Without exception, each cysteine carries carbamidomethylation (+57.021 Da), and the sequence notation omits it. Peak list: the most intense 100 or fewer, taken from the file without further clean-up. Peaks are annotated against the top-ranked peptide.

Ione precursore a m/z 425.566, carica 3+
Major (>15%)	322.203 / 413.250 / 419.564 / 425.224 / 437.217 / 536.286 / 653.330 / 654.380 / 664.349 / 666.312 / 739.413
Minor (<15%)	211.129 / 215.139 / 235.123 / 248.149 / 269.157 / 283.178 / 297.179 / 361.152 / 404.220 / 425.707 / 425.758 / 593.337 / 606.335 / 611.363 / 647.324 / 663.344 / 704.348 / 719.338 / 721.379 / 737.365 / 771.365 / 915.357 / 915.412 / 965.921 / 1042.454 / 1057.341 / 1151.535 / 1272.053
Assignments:
mz,ion
437.217,y3 +DFR
536.286,y4 +V
664.349,y5 +Q
413.250,b4
611.363,b6 +PT
739.413,b7 +Q
647.324,y5-NH3
593.337,b6-H2O
297.179,b6-H2O²⁺
419.564,precursor-H2O³⁺
Hits:
1) KVNAPTQVDFR | very likely, 90%
Modifications: none
Chemical formula: C56H91N17O17
Monoisotopic mass: 1273.6779 Da
Matched intensity: 32%
Cleavages seen: 4 of 10
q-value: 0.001
Observed mass: 1273.676 Da

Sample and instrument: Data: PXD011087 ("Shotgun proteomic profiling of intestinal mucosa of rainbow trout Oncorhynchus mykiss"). The biological material was derived from Oncorhynchus mykiss. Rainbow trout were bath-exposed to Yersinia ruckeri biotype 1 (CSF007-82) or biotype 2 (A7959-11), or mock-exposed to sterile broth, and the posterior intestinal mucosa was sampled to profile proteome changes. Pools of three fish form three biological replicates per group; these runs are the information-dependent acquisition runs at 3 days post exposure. The sample: material: posterior intestinal mucosa; treatment: mock exposure (sterile tryptic soya broth); time: 3 days post exposure; extract: FASP tryptic digest. Protease: trypsin. Instrument used: TripleTOF 5600.